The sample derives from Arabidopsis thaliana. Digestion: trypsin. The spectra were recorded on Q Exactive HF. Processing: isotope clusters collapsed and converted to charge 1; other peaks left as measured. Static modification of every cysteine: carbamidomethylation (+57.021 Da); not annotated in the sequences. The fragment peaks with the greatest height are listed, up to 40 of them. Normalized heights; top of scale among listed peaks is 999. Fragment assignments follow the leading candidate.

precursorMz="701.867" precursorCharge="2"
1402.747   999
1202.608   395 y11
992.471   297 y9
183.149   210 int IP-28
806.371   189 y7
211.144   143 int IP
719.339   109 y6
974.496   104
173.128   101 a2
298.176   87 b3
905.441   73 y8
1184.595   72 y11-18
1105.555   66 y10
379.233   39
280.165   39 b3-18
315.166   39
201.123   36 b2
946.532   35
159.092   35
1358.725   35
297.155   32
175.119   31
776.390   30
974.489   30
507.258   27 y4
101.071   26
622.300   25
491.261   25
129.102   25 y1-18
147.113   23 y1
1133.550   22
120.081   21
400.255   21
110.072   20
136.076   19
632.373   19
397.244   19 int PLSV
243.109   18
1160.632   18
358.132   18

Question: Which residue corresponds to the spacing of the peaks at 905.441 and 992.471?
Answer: The difference is 87.030, which corresponds to serine (S), residue mass 87.032.

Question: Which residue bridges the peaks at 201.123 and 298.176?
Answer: With a residue mass of 97.053, proline (P) matches the gap of 97.053.

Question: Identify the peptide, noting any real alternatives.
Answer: SIPLSVSPDCTVK
Est. probability: 0.99
Not ruled out: none found

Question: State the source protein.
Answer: LRR repeats and ubiquitin-like domain-containing protein At2g30105 (At2g30105, P0C895), residues 23 to 35; it is shared, with other genes numbering 3.

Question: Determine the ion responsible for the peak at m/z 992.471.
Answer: m/z 992.471, ion y9, the last 9 residues (SVSPDCTVK), charge 1+.